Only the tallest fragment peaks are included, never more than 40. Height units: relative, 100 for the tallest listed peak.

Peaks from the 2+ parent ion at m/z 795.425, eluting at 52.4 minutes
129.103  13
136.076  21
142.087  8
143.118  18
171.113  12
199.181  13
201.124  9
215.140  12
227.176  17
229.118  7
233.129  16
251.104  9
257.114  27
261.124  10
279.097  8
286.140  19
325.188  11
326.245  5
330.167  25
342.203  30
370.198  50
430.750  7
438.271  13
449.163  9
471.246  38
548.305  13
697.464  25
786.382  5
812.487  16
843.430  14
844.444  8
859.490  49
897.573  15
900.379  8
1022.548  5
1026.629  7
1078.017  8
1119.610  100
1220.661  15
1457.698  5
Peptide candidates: {"[+42.0106]-VDLTPYPTISSINK": "high"}
Mods: acetylation on the N-terminus
Molecular formula: C72H116N16O24
From protein: Maleylacetoacetate isomerase (GSTZ1, O43708)
Protein positions: 178-191
Labelled peaks:
129.103  13 <y1-H2O>
136.076  21 <imm(Y)>
142.087  8 <b1>
143.118  18 <?>
171.113  12 <?>
199.181  13 <?>
201.124  9 <int IS>
215.140  12 <int LT>
227.176  17 <?>
229.118  7 <a2>
233.129  16 <int PY-CO>
251.104  9 <?>
257.114  27 <b2>
261.124  10 <int PY>
279.097  8 <?>
286.140  19 <?>
325.188  11 <?>
326.245  5 <?>
330.167  25 <int DLT>
342.203  30 <a3>
370.198  50 <b3>
430.750  7 <?>
438.271  13 <?>
449.163  9 <?>
471.246  38 <b4>
548.305  13 <y5>
697.464  25 <?>
786.382  5 <?>
812.487  16 <?>
843.430  14 <?>
844.444  8 <?>
859.490  49 <y8>
897.573  15 <?>
900.379  8 <?>
1022.548  5 <y9>
1026.629  7 <?>
1078.017  8 <?>
1119.610  100 <y10>
1220.661  15 <y11>
1457.698  5 <?>

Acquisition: Taxonomy: Homo sapiens. Protein digestion was performed with trypsin. Fragmentation was done with HCD.